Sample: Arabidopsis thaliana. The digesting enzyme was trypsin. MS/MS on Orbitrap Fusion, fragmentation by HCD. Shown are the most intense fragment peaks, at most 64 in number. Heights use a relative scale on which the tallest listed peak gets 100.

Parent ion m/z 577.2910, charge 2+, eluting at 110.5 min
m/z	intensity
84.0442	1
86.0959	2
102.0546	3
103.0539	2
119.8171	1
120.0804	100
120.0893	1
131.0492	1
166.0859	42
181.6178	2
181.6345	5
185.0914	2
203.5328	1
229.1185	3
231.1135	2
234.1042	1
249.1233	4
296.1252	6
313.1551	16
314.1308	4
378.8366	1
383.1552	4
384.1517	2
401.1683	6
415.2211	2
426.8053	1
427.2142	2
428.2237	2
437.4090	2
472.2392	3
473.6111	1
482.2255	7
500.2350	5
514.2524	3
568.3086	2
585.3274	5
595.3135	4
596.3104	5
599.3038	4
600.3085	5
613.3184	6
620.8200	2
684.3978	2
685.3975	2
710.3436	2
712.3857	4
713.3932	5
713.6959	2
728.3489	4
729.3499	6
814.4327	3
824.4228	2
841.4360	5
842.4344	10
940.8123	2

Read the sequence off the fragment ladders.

Converting the precursor at m/z 577.2910 (2+) to neutral mass gives 1152.567 Da.

b series (read from the N-terminus; start 1.007, a proton):
b(n) 427.2142: +426.2069 = unidentified residues
b(n) 514.2524: +87.0382 = S
b(n) 613.3184: +99.0660 = V
b(n) 712.3857: +99.0673 = V
b(n) 841.4360: +129.0503 = E
Last b ion to MH+ minus water: 294.13 = perhaps F + F

So far the sequence reads <gap 426.2069>SVVE<gap 294.13>, with masses in place of the unread parts.

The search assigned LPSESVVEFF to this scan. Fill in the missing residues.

Gap 426.2069 -> LPSE (426.211)
Gap 294.13 -> FF (294.137)
The whole peptide comes to 1152.570 Da, against 1152.567 measured.

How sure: 0.99
Annotation: 166.0859 (y1), 313.1551 (y2), 427.2142 (b4), 514.2524 (b5), 613.3184 (b6), 712.3857 (b7), 841.4360 (b8), 595.3135 (b6-H2O), 585.3274 (a6), 185.0914 (internal-PS), 229.1185 (internal-VE), 401.1683 (internal-PSES), 415.2211 (internal-ESVV), 500.2350 (internal-PSESV), 599.3038 (internal-PSESVV), 84.0442 (E-H2O immonium), 86.0959 (L/I immonium), 102.0546 (E immonium), 120.0804 (F immonium)